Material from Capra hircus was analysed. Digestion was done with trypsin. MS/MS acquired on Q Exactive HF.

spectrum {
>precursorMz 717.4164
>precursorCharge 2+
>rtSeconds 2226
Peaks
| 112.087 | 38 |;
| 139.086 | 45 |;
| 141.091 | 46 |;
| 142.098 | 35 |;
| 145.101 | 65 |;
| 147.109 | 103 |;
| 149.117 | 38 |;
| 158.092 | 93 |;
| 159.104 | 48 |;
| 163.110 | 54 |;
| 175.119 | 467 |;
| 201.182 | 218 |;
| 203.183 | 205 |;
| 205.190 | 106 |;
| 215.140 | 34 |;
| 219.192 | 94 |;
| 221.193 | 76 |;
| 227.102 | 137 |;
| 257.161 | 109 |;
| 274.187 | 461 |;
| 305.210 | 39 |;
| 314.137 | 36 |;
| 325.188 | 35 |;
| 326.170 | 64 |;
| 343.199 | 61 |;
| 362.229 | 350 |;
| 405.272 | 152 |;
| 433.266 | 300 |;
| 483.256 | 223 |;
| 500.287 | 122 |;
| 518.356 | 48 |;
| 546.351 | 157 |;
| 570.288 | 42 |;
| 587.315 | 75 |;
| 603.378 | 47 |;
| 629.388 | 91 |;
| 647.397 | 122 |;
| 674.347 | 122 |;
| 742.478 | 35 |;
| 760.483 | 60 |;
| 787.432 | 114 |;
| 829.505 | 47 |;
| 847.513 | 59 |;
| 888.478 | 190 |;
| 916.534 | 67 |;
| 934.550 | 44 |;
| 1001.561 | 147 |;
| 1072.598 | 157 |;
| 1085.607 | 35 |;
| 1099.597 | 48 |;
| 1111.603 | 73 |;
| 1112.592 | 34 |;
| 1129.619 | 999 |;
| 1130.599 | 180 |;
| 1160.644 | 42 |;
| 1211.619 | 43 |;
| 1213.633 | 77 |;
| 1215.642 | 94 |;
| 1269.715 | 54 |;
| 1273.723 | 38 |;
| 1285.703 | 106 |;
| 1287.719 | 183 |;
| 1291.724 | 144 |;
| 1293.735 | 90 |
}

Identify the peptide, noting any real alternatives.
#1 (itraq8)-GALTLSSPEVR - 0.99

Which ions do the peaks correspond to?
175.119 → y1+
274.187 → y2+
362.229 → b1+
433.266 → b2+
483.256 → y4-NH3+
888.478 → y8+
1072.598 → y10+
546.351 → b3+
405.272 → a2+
1001.561 → y9+
227.102 → int PE
647.397 → b4+
674.347 → y6+
500.287 → y4+
787.432 → y7+
257.161 → y2-NH3+
158.092 → y1-NH3+
629.388 → b4-H2O+
587.315 → y5+
916.534 → b7-H2O+
326.170 → int PEV
760.483 → b5+
847.513 → b6+
518.356 → a3+
829.505 → b6-H2O+
934.550 → b7+
570.288 → y5-NH3+
1160.644 → b9+
305.210 → whole tag
112.087 → R-NH3 immonium
314.137 → int SPE
742.478 → b5-H2O+
215.140 → int LT

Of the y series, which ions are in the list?
y1, y2, y4, y5, y6, y7, y8, y9 and y10.

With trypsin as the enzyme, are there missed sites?
None were missed.

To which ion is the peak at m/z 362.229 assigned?
It is b1+ at m/z 362.229: the first residue (G), charge 1+.

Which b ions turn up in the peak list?
b1, b2, b3, b4, b5, b6, b7 and b9.